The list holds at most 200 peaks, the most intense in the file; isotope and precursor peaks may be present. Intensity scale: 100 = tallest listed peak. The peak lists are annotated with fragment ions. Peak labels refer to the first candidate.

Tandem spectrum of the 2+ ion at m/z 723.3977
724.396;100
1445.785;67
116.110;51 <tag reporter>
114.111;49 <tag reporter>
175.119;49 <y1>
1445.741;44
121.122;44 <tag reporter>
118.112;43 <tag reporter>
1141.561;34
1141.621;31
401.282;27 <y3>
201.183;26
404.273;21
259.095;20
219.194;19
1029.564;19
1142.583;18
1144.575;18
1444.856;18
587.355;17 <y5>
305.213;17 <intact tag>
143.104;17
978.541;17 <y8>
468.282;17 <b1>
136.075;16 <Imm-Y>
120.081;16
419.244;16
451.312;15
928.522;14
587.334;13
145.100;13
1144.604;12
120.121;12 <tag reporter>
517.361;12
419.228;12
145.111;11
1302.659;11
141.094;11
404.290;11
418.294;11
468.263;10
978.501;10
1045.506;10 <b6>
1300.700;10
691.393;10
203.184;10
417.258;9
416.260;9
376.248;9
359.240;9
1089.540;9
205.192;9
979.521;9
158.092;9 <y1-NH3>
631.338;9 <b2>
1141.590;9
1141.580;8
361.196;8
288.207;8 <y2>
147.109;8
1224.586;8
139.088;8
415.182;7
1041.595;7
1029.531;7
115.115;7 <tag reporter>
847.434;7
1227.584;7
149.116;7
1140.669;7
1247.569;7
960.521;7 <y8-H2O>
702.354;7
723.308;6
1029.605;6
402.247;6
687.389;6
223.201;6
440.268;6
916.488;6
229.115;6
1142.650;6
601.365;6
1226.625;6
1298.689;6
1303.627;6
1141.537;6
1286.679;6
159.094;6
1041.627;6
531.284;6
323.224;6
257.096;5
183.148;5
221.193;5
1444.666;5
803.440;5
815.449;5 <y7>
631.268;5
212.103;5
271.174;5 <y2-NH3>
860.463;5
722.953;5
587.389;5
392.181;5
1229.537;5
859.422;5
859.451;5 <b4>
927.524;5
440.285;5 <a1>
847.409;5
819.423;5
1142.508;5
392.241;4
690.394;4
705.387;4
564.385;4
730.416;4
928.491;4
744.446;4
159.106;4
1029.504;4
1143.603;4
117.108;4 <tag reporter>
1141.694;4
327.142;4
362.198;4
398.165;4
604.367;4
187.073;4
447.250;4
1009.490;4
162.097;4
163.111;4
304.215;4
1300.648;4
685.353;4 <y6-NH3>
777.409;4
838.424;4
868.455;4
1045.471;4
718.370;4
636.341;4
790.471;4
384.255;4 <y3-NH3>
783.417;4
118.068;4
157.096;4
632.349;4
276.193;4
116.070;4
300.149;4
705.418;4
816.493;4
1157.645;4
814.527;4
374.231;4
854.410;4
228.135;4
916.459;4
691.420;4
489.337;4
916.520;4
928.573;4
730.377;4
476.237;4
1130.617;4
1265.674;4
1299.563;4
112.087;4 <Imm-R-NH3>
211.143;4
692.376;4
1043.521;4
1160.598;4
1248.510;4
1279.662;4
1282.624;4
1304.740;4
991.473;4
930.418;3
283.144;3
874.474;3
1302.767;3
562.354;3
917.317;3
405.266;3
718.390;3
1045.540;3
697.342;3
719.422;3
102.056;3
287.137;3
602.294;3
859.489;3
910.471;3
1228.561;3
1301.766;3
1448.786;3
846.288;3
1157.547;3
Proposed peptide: (itraq8)-YYIDADLLR - 99%
Molecular formula: C60[13C]7H104N15[15N]O19 | Mass error: -4.2 ppm | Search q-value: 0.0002 | Order taken from the database: I3-D4, A5-D6

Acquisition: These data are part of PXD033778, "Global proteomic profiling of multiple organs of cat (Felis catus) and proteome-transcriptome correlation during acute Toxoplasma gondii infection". Species: Felis catus. The sample: time: 7 days post-infection. Enzymatic digestion was performed using trypsin. Which instrument? TripleTOF 5600.